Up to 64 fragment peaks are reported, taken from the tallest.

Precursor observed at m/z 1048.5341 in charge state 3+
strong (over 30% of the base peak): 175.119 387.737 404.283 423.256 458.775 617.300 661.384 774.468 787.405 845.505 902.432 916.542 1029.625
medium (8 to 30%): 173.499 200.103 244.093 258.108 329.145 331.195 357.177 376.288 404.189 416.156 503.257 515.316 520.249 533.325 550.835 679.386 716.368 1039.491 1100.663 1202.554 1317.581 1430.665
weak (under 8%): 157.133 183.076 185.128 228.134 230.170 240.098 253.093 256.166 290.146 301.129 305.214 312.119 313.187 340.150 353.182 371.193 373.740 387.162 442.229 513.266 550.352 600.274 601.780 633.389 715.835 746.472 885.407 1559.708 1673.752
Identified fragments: 175.119 is y1, 290.146 is y2, 404.189 is y3, 503.257 is y4, 617.300 is y5, 716.368 is y6, 787.405 is y7, 902.432 is y8, 1039.491 is y9, 520.249 is y9++, 1202.554 is y10, 601.780 is y10++, 1317.581 is y11, 1430.665 is y12, 715.835 is y12++, 1559.708 is y13, 1673.752 is y14, 404.283 is b1, 533.325 is b2, 661.384 is b3, 774.468 is b4, 845.505 is b5, 916.542 is b6, 1029.625 is b7, 1100.663 is b8, 387.162 is y3-NH3, 600.274 is y5-NH3, 885.407 is y8-NH3, 515.316 is b2-H2O, 376.288 is a1, 633.389 is a3, 746.472 is a4, 157.133 is internal IA-CO, 185.128 is internal IA, 200.103 is internal AQ, 228.134 is internal LN, 240.098 is internal EQ-H2O, 244.093 is internal NE, 253.093 is internal HD, 256.166 is internal IAA, 258.108 is internal EQ, 301.129 is internal YH, 313.187 is internal QIA, 329.145 is internal AQE, 353.182 is internal EQI-H2O, 357.177 is internal ELN, 371.193 is internal EQI, 416.156 is internal DYH, 442.229 is internal EQIA, 305.214 is tag ion
Match: [+304.2071]-VEQIAAIAQELNELDYHDAVNVNDR
Posterior probability: 0.99
PTMs: a TMTpro tag on the N-terminus; Explained intensity: 76%; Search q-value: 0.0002; Protein match: Actinin alpha 2 (Actn2, A0A8I6ARF4); Species: Rattus norvegicus; Measured neutral mass: 3142.580 Da; Residues the ladder does not order: Q9-L11

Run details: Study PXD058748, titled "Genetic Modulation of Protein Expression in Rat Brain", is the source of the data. This one is from Rattus norvegicus. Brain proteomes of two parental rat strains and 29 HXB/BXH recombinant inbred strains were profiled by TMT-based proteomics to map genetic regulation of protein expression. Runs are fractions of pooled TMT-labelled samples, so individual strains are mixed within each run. Experimental condition: material: whole brain. The proteins were cleaved with trypsin. Acquisition details: instrument Orbitrap Fusion, fragmentation HCD.